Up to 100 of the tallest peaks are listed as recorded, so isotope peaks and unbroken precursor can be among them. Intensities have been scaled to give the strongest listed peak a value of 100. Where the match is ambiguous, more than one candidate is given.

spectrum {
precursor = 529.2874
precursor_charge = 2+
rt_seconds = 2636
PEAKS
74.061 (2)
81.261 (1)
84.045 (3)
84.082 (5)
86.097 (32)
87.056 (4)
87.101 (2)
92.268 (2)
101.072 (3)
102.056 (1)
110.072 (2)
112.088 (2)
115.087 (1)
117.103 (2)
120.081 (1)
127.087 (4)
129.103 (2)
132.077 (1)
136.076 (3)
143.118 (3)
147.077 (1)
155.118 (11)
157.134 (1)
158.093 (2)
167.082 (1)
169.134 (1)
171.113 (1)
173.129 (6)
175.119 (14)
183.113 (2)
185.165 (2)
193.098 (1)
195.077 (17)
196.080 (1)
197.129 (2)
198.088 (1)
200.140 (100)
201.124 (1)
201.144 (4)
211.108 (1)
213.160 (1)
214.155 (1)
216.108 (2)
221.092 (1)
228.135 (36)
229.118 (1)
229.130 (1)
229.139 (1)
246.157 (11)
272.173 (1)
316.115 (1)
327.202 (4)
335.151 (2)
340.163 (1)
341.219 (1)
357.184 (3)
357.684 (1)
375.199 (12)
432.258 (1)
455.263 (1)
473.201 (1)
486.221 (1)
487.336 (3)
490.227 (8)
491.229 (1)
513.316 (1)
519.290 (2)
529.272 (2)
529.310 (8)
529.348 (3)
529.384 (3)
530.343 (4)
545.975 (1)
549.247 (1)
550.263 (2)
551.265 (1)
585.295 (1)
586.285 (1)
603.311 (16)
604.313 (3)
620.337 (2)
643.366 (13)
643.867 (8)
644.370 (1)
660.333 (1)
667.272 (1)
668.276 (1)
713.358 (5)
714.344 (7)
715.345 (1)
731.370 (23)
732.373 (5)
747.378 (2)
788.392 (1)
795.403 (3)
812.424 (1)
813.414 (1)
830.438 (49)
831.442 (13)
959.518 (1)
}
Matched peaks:
175.119	y1
246.157	y2
375.199	y3
490.227	y4
603.311	y5
731.370	y6
830.438	y7
228.135	b2
327.202	b3
455.263	b4
812.424	b7
158.093	y1-NH3
229.130	y2-NH3
473.201	y4-NH3
585.295	y5-H2O
586.285	y5-NH3
713.358	y6-H2O
714.344	y6-NH3
813.414	y7-NH3
87.056	a1
200.140	a2
185.165	int. IV-CO
201.124	int. LD-CO
213.160	int. IV
229.118	int. LD
316.115	int. DEA
341.219	int. IVQ
486.221	int. QLDE
84.045	E-H2O immonium
86.097	L/I immonium
101.072	Q immonium
102.056	E immonium
112.088	R-NH3 immonium
87.101	L/I immonium iso1
201.144	a2 iso1
229.139	b2 iso1
491.229	y4 iso1
604.313	y5 iso1
715.345	y6-NH3 iso1
732.373	y6 iso1
831.442	y7 iso1
Best match: (+57.02)-GIVQLDEAR
Assignment confidence: favoured
Precursor neutral mass: 1056.560 Da

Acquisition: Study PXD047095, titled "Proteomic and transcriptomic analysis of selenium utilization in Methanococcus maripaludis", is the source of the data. The specimen is from Methanococcus maripaludis. Conditions of this sample: strain: JJ (DSM 2067); genome: CP026606; material: cells; medium: McSe medium. The peptides come from proteins digested with trypsin. Recorded with HCD fragmentation (instrument: Q Exactive).